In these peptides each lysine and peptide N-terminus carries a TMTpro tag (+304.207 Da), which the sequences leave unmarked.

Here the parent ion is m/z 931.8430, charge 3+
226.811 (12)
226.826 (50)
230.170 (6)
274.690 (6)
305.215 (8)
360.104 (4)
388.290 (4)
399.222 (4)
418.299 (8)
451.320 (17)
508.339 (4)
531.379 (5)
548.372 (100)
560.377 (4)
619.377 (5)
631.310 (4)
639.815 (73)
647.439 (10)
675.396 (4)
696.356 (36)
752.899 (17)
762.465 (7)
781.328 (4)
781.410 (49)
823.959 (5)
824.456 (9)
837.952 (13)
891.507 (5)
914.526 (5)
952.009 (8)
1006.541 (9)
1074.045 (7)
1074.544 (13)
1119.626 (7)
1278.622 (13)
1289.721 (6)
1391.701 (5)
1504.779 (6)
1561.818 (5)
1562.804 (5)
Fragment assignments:
y1 +K 451.320
y2 +P 548.372
y2^2+ 274.690
y3 +V 647.439
y4 +D 762.465
y5 +E 891.507
y6 +D 1006.541
y7 +I 1119.626
y9 +GI 1289.721
b9 1278.622
b9^2+ 639.815
b10 +L 1391.701
b10^2+ 696.356
b11 +L 1504.779
b11^2+ 752.899
b12 +G 1561.818
b12^2+ 781.410
b13^2+ +I 837.952
b15^2+ +ID 952.009
b17^2+ +ED 1074.045
b9-17^2+ 631.310
int(DED) 360.104
int(DLLG) 399.222
cleaved tag 305.215
b17^2+ isotope 1074.544
First choice: RSEESNGVDLLGIIDEDVPK - firm, 99%
Modifications: only the fixed ones | Calculated monoisotopic mass: 2792.5053 Da | Bond coverage: 11 of 19 | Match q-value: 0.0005 | Neutral mass: 2792.507 Da

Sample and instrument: Digestion enzyme: trypsin. Measurements were performed with Orbitrap Fusion Lumos as the instrument.